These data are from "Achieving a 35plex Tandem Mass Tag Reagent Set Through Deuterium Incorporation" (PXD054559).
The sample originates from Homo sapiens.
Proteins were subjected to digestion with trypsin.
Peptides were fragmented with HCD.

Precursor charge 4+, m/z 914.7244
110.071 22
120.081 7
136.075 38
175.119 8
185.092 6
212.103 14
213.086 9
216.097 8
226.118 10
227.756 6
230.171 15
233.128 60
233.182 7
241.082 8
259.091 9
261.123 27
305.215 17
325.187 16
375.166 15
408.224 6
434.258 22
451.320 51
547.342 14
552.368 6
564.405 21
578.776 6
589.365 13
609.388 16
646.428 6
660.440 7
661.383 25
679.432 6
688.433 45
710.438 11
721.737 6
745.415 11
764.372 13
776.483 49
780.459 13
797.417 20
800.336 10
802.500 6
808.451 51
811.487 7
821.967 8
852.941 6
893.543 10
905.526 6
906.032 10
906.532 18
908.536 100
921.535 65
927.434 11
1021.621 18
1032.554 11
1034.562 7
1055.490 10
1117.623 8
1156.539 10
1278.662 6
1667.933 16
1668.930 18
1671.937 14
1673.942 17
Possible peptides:
1. [+304.2071]-DTGEGYQTPNIILDIQPGGNHVIEDSHK[+304.2071]: 90%
Elemental formula: C147[13C]14H253N39[15N]4O53
Matched intensity: 18%
Cleavages seen: 7 of 27
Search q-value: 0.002
Protein's organism: Homo sapiens
Peak labels:
110.071 22 Imm-H
120.081 7 ?
136.075 38 Imm-Y
175.119 8 ?
185.092 6 ?
212.103 14 ?
213.086 9 ?
216.097 8 ?
226.118 10 ?
227.756 6 ?
230.171 15 ?
233.128 60 ?
233.182 7 ?
241.082 8 ?
259.091 9 ?
261.123 27 ?
305.215 17 cleaved tag
325.187 16 ?
375.166 15 ?
408.224 6 ?
434.258 22 ?
451.320 51 y1
547.342 14 ?
552.368 6 ?
564.405 21 ?
578.776 6 ?
589.365 13 ?
609.388 16 ?
646.428 6 ?
660.440 7 ?
661.383 25 ?
679.432 6 ?
688.433 45 ?
710.438 11 ?
721.737 6 ?
745.415 11 ?
764.372 13 b5
776.483 49 ?
780.459 13 ?
797.417 20 y12^2
800.336 10 ?
802.500 6 ?
808.451 51 ?
811.487 7 ?
821.967 8 ?
852.941 6 ?
893.543 10 ?
905.526 6 ?
906.032 10 ?
906.532 18 ?
908.536 100 ?
921.535 65 ?
927.434 11 b6
1021.621 18 ?
1032.554 11 y6
1034.562 7 ?
1055.490 10 b7
1117.623 8 ?
1156.539 10 b8
1278.662 6 ?
1667.933 16 ?
1668.930 18 ?
1671.937 14 ?
1673.942 17 ?